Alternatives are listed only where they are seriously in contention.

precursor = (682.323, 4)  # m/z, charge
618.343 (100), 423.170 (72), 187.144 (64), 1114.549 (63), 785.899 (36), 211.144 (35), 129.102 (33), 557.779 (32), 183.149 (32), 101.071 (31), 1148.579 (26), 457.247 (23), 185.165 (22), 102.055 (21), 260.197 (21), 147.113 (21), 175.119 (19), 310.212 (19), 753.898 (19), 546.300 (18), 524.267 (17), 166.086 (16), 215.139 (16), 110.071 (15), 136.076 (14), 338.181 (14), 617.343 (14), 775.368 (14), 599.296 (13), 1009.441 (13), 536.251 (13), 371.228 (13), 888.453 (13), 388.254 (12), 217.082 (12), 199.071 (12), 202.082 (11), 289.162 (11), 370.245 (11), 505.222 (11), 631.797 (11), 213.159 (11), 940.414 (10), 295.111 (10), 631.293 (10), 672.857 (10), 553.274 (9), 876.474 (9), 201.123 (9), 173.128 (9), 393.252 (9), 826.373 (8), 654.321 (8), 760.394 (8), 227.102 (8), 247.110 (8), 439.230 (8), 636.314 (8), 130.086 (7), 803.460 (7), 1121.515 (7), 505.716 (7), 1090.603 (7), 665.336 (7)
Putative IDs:
* SLHTNTN[+0.9840]GNSEPLVM[+15.9949]PEINDKENR, good, 90%
PTMs: deamidation on N7 and oxidation on M15; Elemental formula: C111H180N34O44S
Identified fragments: {"175.119": "y_1", "289.162": "y_2", "546.300": "y_4", "775.368": "y_6", "888.453": "y_7", "1114.549": "y_9", "557.779": "y_9++", "631.293": "y_10++", "785.899": "y_13++", "524.267": "y_13+++", "201.123": "b_2", "338.181": "b_3", "439.230": "b_4", "553.274": "b_5", "654.321": "b_6", "826.373": "b_8", "940.414": "b_9", "599.296": "y_10-CH4SO++", "753.898": "y_13-CH4SO++", "536.251": "b_5-NH3", "636.314": "b_6-H2O", "1009.441": "b_10-H2O", "505.222": "b_10-H2O++", "505.716": "b_10-NH3++", "173.128": "a_2", "310.212": "internal PLV", "457.247": "internal PLVM[+15.9949]", "102.055": "immonium E", "110.071": "immonium H", "631.797": "y_10++ iso1"}

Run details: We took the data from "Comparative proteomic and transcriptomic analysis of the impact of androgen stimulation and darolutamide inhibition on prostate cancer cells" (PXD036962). Taxonomy: Homo sapiens. Experimental condition: strain: VCaP; material: prostate cancer cell line. enzyme=trypsin. MS/MS on Q Exactive Plus, fragmentation by HCD.